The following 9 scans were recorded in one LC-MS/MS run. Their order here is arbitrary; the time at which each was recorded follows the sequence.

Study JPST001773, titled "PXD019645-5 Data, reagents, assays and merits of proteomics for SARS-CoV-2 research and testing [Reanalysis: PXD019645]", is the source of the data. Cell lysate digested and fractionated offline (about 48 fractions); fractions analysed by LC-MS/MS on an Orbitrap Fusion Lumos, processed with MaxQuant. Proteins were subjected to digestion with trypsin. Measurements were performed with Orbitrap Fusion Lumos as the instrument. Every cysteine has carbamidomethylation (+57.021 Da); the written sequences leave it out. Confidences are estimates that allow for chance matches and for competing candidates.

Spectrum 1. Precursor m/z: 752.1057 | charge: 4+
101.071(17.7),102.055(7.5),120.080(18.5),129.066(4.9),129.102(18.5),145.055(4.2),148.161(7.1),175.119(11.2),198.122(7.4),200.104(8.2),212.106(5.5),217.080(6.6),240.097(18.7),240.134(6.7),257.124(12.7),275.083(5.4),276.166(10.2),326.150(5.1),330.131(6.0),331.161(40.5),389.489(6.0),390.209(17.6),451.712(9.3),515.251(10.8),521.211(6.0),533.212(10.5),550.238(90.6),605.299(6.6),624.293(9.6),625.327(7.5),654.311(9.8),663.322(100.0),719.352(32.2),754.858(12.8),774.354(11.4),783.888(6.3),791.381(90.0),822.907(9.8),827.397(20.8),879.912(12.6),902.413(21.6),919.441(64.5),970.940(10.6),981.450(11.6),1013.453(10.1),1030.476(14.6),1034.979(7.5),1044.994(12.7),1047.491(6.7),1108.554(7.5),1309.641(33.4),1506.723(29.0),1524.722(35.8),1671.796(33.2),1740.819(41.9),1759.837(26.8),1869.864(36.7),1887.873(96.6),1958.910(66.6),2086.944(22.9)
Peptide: KSDPEELREPQQSFSEAQQQLCNTR (0.99)
Peaks accounted for:
101.071: imm. Q
102.055: imm. E
120.080: imm. F
175.119: y1
198.122: b2-H2O
200.104: int AQ
217.080: int SE
257.124: int QQ
275.083: int CN
276.166: y2
331.161: b3
390.209: y3
451.712: y7-NH3^2
515.251: y8-H2O^2
533.212: y4-NH3
550.238: y4
624.293: y10^2
625.327: int PEELR
663.322: y5
719.352: b12^2
774.354: y6-NH3
791.381: y6
827.397: b14-H2O^2
879.912: b15^2
902.413: y7-NH3
919.441: y7
1030.476: y8-NH3
1034.979: b18-H2O^2
1047.491: y8
1309.641: b11
1506.723: b13-H2O
1524.722: b13
1671.796: b14
1740.819: b15-H2O
1869.864: b16-H2O
1887.873: b16
1958.910: b17
RT: 8.5 min

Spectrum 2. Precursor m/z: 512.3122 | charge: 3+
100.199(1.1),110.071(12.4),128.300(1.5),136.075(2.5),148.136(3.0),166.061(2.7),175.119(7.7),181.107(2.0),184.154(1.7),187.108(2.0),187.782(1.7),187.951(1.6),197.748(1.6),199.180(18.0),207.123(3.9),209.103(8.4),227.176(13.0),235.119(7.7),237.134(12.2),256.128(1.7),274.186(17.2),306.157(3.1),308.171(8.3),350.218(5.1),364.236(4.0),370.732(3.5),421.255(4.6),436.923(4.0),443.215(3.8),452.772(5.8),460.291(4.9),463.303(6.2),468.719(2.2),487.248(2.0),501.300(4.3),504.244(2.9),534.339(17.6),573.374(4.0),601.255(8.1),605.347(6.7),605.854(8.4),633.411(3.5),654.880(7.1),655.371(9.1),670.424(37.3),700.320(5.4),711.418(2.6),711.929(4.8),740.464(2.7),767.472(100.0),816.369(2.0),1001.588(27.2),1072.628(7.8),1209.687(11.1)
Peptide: ILVHAPHPPLSVVR (0.99)
Peaks accounted for:
110.071: imm. H
175.119: y1
181.107: int HA-CO
187.108: int SV
199.180: a2
207.123: int PH-CO
209.103: int HA
227.176: b2
235.119: int PH
237.134: int VH
274.186: y2
306.157: int HAP
308.171: int VHA
350.218: int LVH
421.255: int LVHA
436.923: y12^3
443.215: int HAPH
452.772: y8^2
460.291: y4
463.303: b4
501.300: y9^2
534.339: b5
573.374: y5
605.347: y11^2
605.854: y11^2+i
654.880: y12^2
670.424: y6
711.418: y13^2
767.472: y7
1001.588: y9
1072.628: y10
1209.687: y11
RT: 8.5 min

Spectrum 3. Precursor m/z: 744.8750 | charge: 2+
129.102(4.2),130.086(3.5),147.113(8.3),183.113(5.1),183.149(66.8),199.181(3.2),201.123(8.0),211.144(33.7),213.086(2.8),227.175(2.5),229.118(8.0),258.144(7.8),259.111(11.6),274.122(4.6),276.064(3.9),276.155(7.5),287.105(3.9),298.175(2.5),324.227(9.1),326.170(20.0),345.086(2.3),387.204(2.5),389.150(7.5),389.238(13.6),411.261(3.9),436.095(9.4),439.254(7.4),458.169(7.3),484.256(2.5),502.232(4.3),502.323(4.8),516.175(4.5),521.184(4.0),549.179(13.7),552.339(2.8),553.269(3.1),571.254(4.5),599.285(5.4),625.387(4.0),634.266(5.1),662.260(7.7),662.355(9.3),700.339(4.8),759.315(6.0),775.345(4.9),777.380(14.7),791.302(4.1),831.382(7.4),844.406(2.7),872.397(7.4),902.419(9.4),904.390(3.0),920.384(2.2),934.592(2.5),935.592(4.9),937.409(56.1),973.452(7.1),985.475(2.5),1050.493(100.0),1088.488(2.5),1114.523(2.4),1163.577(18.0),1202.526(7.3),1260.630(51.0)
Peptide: LDPILCDCILEK (0.99)
Peaks accounted for:
129.102: y1-H2O
130.086: y1-NH3
147.113: y1
183.149: int PI-CO
199.181: int IL-CO
201.123: a2
211.144: int PI
213.086: int DP
227.175: int IL
229.118: b2
258.144: y2-H2O
274.122: int LC
276.064: int CD
276.155: y2
298.175: a3
324.227: int PIL
326.170: b3
387.204: int ILC
389.150: int LCD
389.238: y3
411.261: a4
436.095: int CDC
439.254: b4
484.256: int PILC
502.232: int ILCD
502.323: y4
549.179: int LCDC
552.339: b5
599.285: int PILCD
662.355: y5
759.315: int PILCDC
777.380: y6
920.384: y7-NH3
937.409: y7
1050.493: y8
1163.577: y9
1260.630: y10
RT: 13.0 min

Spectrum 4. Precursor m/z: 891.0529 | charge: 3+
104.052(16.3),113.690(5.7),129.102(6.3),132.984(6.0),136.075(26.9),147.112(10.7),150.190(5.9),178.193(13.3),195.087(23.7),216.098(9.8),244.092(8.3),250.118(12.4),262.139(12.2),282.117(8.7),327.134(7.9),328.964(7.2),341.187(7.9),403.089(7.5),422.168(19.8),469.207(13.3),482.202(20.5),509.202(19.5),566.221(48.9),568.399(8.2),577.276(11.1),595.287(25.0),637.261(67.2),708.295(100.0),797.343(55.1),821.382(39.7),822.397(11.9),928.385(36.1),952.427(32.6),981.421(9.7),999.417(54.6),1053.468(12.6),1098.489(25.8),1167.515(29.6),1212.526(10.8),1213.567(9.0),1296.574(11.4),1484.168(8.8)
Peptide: GHSAEISDMAVNYENTMIAAGSCDK (0.99)
Peaks accounted for:
104.052: imm. M
129.102: y1-H2O
136.075: imm. Y
147.112: y1
195.087: b2
216.098: int NT
244.092: int EN
262.139: y2
282.117: b3
422.168: y3
482.202: b5
509.202: y4
566.221: y5
577.276: b6-H2O
595.287: b6
637.261: y6
708.295: y7
797.343: b8
821.382: y8
928.385: b9
952.427: y9
981.421: b10-H2O
999.417: b10
1053.468: y10
1098.489: b11
1167.515: y11
1212.526: b12
1296.574: y12
RT: 11.2 min

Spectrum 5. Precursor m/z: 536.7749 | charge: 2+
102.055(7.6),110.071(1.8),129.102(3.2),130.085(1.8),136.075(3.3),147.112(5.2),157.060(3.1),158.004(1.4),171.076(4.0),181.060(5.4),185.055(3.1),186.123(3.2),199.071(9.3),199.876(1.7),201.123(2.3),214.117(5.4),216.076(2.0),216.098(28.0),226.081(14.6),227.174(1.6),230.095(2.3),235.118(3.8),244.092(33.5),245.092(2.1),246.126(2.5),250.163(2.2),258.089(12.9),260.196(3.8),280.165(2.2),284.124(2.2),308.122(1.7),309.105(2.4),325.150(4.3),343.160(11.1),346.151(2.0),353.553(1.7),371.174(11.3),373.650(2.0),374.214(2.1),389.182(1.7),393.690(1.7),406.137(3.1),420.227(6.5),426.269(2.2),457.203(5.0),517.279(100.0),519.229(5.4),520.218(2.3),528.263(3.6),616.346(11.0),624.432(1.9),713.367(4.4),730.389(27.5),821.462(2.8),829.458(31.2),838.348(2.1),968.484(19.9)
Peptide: NEVNVPCLK (0.99)
Peaks accounted for:
102.055: imm. E
129.102: y1-H2O
130.085: y1-NH3
147.112: y1
186.123: int VN-CO
214.117: int VN
216.098: a2
226.081: b2-H2O
230.095: int PC-CO
244.092: b2
258.089: int PC
260.196: y2
325.150: b3-H2O
343.160: b3
371.174: int PCL
420.227: y3
457.203: b4
517.279: y4
528.263: prec-NH3^2
616.346: y5
713.367: y6-NH3
730.389: y6
829.458: y7
RT: 7.9 min

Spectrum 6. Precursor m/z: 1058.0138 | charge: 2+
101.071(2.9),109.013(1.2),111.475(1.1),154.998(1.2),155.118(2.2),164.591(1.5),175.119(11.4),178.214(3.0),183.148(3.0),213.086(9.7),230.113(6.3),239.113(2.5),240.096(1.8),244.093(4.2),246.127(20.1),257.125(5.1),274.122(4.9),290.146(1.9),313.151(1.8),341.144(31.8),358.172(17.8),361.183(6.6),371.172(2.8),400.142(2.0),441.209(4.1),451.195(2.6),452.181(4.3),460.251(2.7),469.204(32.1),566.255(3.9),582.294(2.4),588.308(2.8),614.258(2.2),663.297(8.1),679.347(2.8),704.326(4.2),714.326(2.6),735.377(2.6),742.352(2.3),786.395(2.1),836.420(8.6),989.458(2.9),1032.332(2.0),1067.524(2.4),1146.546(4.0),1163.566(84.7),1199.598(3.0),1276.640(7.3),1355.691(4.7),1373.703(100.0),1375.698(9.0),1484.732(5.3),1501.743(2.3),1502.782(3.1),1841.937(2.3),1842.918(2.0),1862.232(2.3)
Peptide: CLPDQQPIPTETFQVADR (0.99)
Peaks accounted for:
101.071: imm. Q
175.119: y1
213.086: int PD
244.093: int DQ
246.127: a2
257.125: int QQ
274.122: b2
290.146: y2
341.144: int PDQ
361.183: y3
371.172: b3
460.251: y4
469.204: int PDQQ
566.255: int PDQQP
582.294: y10^2
588.308: y5
614.258: b5
704.326: int PTETFQ
735.377: y6
836.420: y7
1146.546: y10-NH3
1163.566: y10
1276.640: y11
1355.691: y12-H2O
1373.703: y12
1484.732: y13-NH3
1501.743: y13
RT: 11.8 min

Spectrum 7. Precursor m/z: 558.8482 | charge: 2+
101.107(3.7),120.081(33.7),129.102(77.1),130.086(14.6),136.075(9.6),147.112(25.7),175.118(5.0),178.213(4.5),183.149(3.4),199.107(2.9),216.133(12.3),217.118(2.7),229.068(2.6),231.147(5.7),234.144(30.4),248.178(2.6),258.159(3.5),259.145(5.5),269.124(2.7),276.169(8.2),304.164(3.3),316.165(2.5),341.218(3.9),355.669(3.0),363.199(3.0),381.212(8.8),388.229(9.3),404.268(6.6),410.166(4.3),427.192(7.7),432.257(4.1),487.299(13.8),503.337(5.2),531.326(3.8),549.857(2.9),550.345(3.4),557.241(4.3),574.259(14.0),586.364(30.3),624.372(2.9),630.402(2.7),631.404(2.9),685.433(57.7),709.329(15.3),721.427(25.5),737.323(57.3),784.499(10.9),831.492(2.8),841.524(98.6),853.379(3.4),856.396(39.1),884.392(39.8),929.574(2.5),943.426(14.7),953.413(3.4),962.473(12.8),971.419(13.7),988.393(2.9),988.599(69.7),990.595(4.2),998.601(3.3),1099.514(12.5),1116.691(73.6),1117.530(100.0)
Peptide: KFGVVVVGVGR (0.99)
Peaks accounted for:
101.107: a1
120.081: imm. F
175.118: y1
248.178: a2
258.159: b2-H2O
259.145: b2-NH3
276.169: b2
304.164: int FGV
316.165: b3-NH3
388.229: y4
432.257: b4
487.299: y5
531.326: b5
586.364: y6
630.402: b6
685.433: y7
784.499: y8
841.524: y9
988.599: y10
1116.691: prec
RT: 8.3 min

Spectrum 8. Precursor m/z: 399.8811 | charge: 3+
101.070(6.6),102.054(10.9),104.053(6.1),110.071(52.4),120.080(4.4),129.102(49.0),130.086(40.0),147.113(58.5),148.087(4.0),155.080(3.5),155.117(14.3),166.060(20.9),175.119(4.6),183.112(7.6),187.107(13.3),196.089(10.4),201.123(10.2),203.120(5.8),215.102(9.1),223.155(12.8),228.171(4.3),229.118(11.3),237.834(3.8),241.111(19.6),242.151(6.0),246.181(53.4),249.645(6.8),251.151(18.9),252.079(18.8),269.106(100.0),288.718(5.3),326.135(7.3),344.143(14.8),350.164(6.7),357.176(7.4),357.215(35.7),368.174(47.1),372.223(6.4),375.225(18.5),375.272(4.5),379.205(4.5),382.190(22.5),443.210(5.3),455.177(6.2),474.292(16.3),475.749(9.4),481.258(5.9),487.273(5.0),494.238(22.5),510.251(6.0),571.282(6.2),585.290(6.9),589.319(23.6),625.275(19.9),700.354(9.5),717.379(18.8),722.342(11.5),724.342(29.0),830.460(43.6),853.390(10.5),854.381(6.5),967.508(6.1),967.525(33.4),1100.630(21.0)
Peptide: VMHLQDVEVK (0.99)
Peaks accounted for:
101.070: imm. Q
102.054: imm. E
104.053: imm. M
110.071: imm. H
129.102: y1-H2O
130.086: y1-NH3
147.113: y1
187.107: int DV-CO
201.123: int VE-CO
203.120: a2
215.102: int DV
223.155: int HL-CO
228.171: y2-H2O
229.118: int VE
241.111: int MH-CO
242.151: int LQ
246.181: y2
251.151: int HL
269.106: int MH
326.135: int DVE-H2O
344.143: int DVE
350.164: b3-H2O
357.176: int LQD
357.215: y3-H2O
368.174: b3
375.225: y3
382.190: int MHL
474.292: y4
475.749: y8-NH3^2
481.258: b4
494.238: int HLQD
510.251: int MHLQ
589.319: y5
700.354: y6-NH3
717.379: y6
724.342: b6
830.460: y7
967.525: y8
RT: 6.9 min

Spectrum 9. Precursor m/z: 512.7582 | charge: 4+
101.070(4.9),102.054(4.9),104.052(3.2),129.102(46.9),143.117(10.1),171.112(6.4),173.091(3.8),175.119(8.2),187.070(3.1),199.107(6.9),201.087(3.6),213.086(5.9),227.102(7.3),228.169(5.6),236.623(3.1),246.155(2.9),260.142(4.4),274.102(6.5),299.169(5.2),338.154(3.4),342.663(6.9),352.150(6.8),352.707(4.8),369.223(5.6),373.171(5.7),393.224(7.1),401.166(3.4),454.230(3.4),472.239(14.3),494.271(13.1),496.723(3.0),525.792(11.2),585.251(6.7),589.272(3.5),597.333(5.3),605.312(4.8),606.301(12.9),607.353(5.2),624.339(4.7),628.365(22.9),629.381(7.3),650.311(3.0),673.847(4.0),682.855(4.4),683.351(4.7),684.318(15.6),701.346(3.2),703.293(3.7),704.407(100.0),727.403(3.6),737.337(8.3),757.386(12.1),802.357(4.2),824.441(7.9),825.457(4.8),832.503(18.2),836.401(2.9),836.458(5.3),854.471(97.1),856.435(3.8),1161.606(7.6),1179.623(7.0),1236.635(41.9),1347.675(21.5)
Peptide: VKEDPDQGESMKPLTFAR (0.99)
Peaks accounted for:
101.070: imm. Q
102.054: imm. E
104.052: imm. M
175.119: y1
187.070: int GE
213.086: int DP
228.169: b2
236.623: b4^2
246.155: y2
260.142: int MK
274.102: int GES
342.663: b6^2
352.707: y6^2
373.171: int KED
393.224: y3
454.230: b4-H2O
472.239: b4
494.271: y4
525.792: y9^2
607.353: y5
650.311: y17^3
673.847: y12-H2O^2
682.855: y12^2
683.351: y12^2+i
684.318: b6
704.407: y6
832.503: y7
1161.606: y10-H2O
1179.623: y10
1236.635: y11
1347.675: y12-NH3
RT: 7.3 min